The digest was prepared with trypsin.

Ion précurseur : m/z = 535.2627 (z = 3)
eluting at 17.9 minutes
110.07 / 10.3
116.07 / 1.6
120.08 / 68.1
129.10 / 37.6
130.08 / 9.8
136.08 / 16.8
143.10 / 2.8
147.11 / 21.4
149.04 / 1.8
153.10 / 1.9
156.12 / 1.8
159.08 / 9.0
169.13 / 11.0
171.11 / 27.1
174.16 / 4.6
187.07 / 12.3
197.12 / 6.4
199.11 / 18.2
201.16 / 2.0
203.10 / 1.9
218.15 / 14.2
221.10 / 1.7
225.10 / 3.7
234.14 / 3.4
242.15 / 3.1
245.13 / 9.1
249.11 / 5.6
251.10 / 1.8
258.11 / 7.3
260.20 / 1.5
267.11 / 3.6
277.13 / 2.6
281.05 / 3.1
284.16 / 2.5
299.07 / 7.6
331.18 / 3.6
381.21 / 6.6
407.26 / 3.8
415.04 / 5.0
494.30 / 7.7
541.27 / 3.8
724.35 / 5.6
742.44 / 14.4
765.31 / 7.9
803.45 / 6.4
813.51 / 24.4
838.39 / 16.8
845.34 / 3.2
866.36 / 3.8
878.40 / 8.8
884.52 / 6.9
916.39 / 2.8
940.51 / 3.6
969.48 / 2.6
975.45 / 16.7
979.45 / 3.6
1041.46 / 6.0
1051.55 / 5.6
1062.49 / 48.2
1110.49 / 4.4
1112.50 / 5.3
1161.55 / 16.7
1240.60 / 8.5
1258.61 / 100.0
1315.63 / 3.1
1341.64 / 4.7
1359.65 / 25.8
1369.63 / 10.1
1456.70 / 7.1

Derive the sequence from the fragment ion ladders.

The uncharged mass of the precursor at m/z 535.2627 (3+) is 1602.766 Da.

y series read C-terminus first; origin at water plus a proton (19.018):
y1 147.11: +128.09 = K
y2 218.15: +71.04 = A
y3 381.21: +163.06 = Y
y4 494.30: +113.09 = L/I
y6 724.35: +230.05 = a mass that would fit D + D
y7 838.39: +114.04 = N
y8 975.45: +137.06 = H
y9 1062.49: +87.04 = S
y10 1161.55: +99.06 = V
y11 1258.61: +97.06 = P
y12 1359.65: +101.04 = T
y13 1456.70: +97.05 = P
Delta (MH+ - last y): 147.07 = F

b ladder from the N-terminus, baseline proton = 1.007:
b2 245.13: +244.12 = a gap consistent with F + P, or L/I + M
b ion 1110.49: +865.36 = a gap (residues unknown)

These singly charged ions give only part of the sequence: FPTPVSHN<gap 230.05>LYAK. Leu and Ile weigh the same, so both are written L.

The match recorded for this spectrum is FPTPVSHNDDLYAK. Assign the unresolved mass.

230.05 Da is DD, whose residues add up to 230.054.
Its calculated mass is 1602.768 Da, and the precursor gives 1602.766.

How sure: confident
Fragment ions: 147.11 (y1 +K) | 218.15 (y2 +A) | 381.21 (y3 +Y) | 494.30 (y4 +L) | 724.35 (y6 +DD) | 838.39 (y7 +N) | 975.45 (y8 +H) | 1062.49 (y9 +S) | 1161.55 (y10 +V) | 1258.61 (y11 +P) | 1359.65 (y12 +T) | 1456.70 (y13 +P) | 245.13 (b2 +FP) | 1110.49 (b10) | 129.10 (y1-H2O) | 1240.60 (y11-H2O) | 1341.64 (y12-H2O) | 171.11 (PT-CO internal) | 199.11 (PT internal) | 284.16 (PVS internal) | 110.07 (imm. H) | 120.08 (imm. F) | 136.08 (imm. Y)